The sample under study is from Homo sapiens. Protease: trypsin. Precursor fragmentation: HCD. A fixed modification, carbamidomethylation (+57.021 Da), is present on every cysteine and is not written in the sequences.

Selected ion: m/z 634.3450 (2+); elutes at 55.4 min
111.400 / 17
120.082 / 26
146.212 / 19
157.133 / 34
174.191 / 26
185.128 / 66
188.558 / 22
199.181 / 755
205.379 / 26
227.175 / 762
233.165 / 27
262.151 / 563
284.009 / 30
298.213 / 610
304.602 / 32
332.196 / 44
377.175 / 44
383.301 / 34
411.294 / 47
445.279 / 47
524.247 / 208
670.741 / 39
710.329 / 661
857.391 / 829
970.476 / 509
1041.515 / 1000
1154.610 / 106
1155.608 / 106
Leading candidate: ILALFWFDSR
Probability correct: 99%
Mods: none | Elemental formula: C63H90N14O14 | Precursor mass error: -0.5 ppm | Explained intensity: 93% | Cleavages seen: 7 of 9 | Neutral mass: 1266.675 Da | Residues the ladder does not order: S9-R10
Ion assignments:
ion	m/z
imm(F)	120.082
internal LA-CO	157.133
internal LA	185.128
a2	199.181
b2	227.175
y2	262.151
b3	298.213
internal ALF	332.196
y3	377.175
a4	383.301
b4	411.294
internal LALF	445.279
y4	524.247
y5	710.329
y6	857.391
y7	970.476
y8	1041.515